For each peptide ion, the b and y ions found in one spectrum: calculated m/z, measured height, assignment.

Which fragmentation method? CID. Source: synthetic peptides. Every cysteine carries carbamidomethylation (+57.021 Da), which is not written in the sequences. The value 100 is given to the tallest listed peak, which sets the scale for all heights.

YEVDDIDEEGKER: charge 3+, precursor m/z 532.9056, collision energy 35
mass=175.119, height=1 [y1]
mass=216.632, height=1 [y3^2+]
mass=245.143, height=1 [y4^2+]
mass=293.113, height=14 [b2]
mass=304.162, height=1 [y2]
mass=309.664, height=1 [y5^2+]
mass=374.185, height=1 [y6^2+]
mass=392.182, height=1 [b3]
mass=431.699, height=1 [y7^2+]
mass=488.241, height=4 [y8^2+]
mass=489.278, height=1 [y4]
mass=507.209, height=1 [b4]
mass=545.754, height=4 [y9^2+]
mass=603.268, height=11 [y10^2+]
mass=618.321, height=1 [y5]
mass=622.235, height=1 [b5]
mass=647.278, height=1 [b11^2+]
mass=652.802, height=100 [y11^2+]
mass=711.799, height=1 [b12^2+]
mass=717.323, height=6 [y12^2+]
mass=735.320, height=1 [b6]
mass=747.363, height=1 [y6]
mass=850.346, height=1 [b7]
mass=862.390, height=1 [y7]
mass=975.474, height=1 [y8]
mass=979.389, height=1 [b8]
mass=1090.501, height=1 [y9]
mass=1108.432, height=1 [b9]
mass=1165.453, height=1 [b10]
mass=1205.528, height=1 [y10]
mass=1293.548, height=1 [b11]

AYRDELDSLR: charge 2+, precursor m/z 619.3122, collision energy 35
mass=175.119, height=2 [y1]
mass=235.108, height=1 [b2]
mass=288.203, height=4 [y2]
mass=302.177, height=1 [y5^2+]
mass=318.143, height=1 [b5^2+]
mass=366.698, height=1 [y6^2+]
mass=375.235, height=73 [y3]
mass=391.209, height=4 [b3]
mass=432.198, height=1 [b7^2+]
mass=475.714, height=1 [b8^2+]
mass=490.262, height=5 [y4]
mass=502.262, height=3 [y8^2+]
mass=506.236, height=14 [b4]
mass=532.256, height=1 [b9^2+]
mass=583.794, height=2 [y9^2+]
mass=603.346, height=14 [y5]
mass=635.278, height=10 [b5]
mass=732.389, height=16 [y6]
mass=748.362, height=5 [b6]
mass=847.416, height=16 [y7]
mass=863.389, height=100 [b7]
mass=950.421, height=8 [b8]
mass=1003.517, height=1 [y8]
mass=1063.505, height=11 [b9]
mass=1166.580, height=1 [y9]

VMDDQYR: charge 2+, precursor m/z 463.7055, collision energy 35
mass=175.119, height=2 [y1]
mass=231.116, height=17 [b2]
mass=291.138, height=1 [y4^2+]
mass=338.182, height=4 [y2]
mass=346.143, height=4 [b3]
mass=348.651, height=1 [y5^2+]
mass=414.171, height=6 [y6^2+]
mass=466.241, height=1 [y3]
mass=581.268, height=7 [y4]
mass=589.229, height=1 [b5]
mass=696.295, height=100 [y5]
mass=752.292, height=1 [b6]
mass=827.335, height=10 [y6]

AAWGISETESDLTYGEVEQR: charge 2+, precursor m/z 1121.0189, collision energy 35
mass=386.182, height=6 [b4]
mass=432.220, height=18 [y3]
mass=499.266, height=10 [b5]
mass=531.289, height=29 [y4]
mass=586.298, height=4 [b6]
mass=605.291, height=1 [y10^2+]
mass=660.331, height=12 [y5]
mass=713.328, height=1 [y12^2+]
mass=715.341, height=6 [b7]
mass=717.353, height=100 [y6]
mass=816.389, height=7 [b8]
mass=828.373, height=2 [y14^2+]
mass=880.416, height=79 [y7]
mass=928.431, height=5 [y16^2+]
mass=945.431, height=15 [b9]
mass=956.942, height=10 [y17^2+]
mass=981.464, height=79 [y8]
mass=1032.463, height=12 [b10]
mass=1049.982, height=33 [y18^2+]
mass=1085.500, height=9 [y19^2+]
mass=1094.548, height=29 [y9]
mass=1147.490, height=12 [b11]
mass=1209.575, height=28 [y10]
mass=1260.574, height=26 [b12]
mass=1296.607, height=51 [y11]
mass=1361.622, height=25 [b13]
mass=1425.649, height=21 [y12]
mass=1524.685, height=23 [b14]
mass=1526.697, height=35 [y13]
mass=1581.707, height=7 [b15]
mass=1655.740, height=13 [y14]
mass=1710.749, height=15 [b16]
mass=1742.771, height=33 [y15]
mass=1809.818, height=17 [b17]
mass=1855.856, height=2 [y16]
mass=1912.877, height=1 [y17]
mass=1938.860, height=3 [b18]

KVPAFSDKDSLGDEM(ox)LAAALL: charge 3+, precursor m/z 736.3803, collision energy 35
mass=228.171, height=1 [b2]
mass=245.186, height=3 [y2]
mass=272.168, height=1 [b5^2+]
mass=316.223, height=1 [y3]
mass=373.198, height=1 [b7^2+]
mass=387.260, height=1 [y4]
mass=396.261, height=1 [b4]
mass=437.245, height=1 [b8^2+]
mass=458.297, height=1 [y5]
mass=494.759, height=1 [b9^2+]
mass=538.275, height=1 [b10^2+]
mass=543.329, height=1 [b5]
mass=571.381, height=1 [y6]
mass=594.817, height=1 [b11^2+]
mass=623.327, height=1 [b12^2+]
mass=630.361, height=1 [b6]
mass=718.417, height=5 [y7]
mass=745.362, height=1 [b14^2+]
mass=745.388, height=1 [b7]
mass=789.390, height=1 [y15^2+]
mass=818.880, height=1 [b15^2+]
mass=847.459, height=1 [y8]
mass=873.483, height=1 [b8]
mass=875.422, height=3 [b16^2+]
mass=906.440, height=1 [y17^2+]
mass=910.940, height=7 [b17^2+]
mass=941.959, height=1 [y18^2+]
mass=946.459, height=21 [b18^2+]
mass=962.486, height=1 [y9]
mass=981.977, height=100 [b19^2+]
mass=988.510, height=1 [b9]
mass=990.485, height=1 [y19^2+]
mass=1019.508, height=1 [y10]
mass=1038.520, height=42 [b20^2+]
mass=1075.542, height=1 [b10]
mass=1132.592, height=1 [y11]
mass=1188.626, height=1 [b11]
mass=1334.651, height=1 [y13]
mass=1811.873, height=1 [y17]

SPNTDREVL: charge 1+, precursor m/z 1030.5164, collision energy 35
mass=299.135, height=1 [b3]
mass=360.213, height=1 [y3]
mass=400.183, height=2 [b4]
mass=515.210, height=6 [b5]
mass=516.314, height=100 [y4]
mass=631.341, height=5 [y5]
mass=671.311, height=23 [b6]
mass=732.389, height=11 [y6]
mass=800.353, height=29 [b7]
mass=846.432, height=34 [y7]
mass=899.422, height=32 [b8]
mass=943.484, height=6 [y8]

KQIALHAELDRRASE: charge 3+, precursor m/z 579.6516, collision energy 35
mass=221.145, height=1 [b4^2+]
mass=235.092, height=1 [y2]
mass=257.161, height=1 [b2]
mass=306.130, height=1 [y3]
mass=309.670, height=14 [y5^2+]
mass=346.216, height=1 [b6^2+]
mass=367.183, height=1 [y6^2+]
mass=370.245, height=1 [b3]
mass=423.725, height=3 [y7^2+]
mass=441.282, height=1 [b4]
mass=446.256, height=1 [b8^2+]
mass=462.231, height=1 [y4]
mass=488.246, height=2 [y8^2+]
mass=523.765, height=2 [y9^2+]
mass=554.366, height=2 [b5]
mass=560.311, height=1 [b10^2+]
mass=592.294, height=5 [y10^2+]
mass=618.332, height=5 [y5]
mass=638.362, height=1 [b11^2+]
mass=648.836, height=3 [y11^2+]
mass=684.355, height=21 [y12^2+]
mass=691.425, height=1 [b6]
mass=716.413, height=1 [b12^2+]
mass=733.359, height=1 [y6]
mass=740.897, height=62 [y13^2+]
mass=751.931, height=1 [b13^2+]
mass=762.462, height=1 [b7]
mass=795.447, height=13 [b14^2+]
mass=804.926, height=100 [y14^2+]
mass=846.443, height=1 [y7]
mass=891.505, height=1 [b8]
mass=975.485, height=1 [y8]
mass=1004.589, height=1 [b9]
mass=1046.522, height=1 [y9]
mass=1119.616, height=3 [b10]
mass=1183.581, height=1 [y10]
mass=1367.703, height=1 [y12]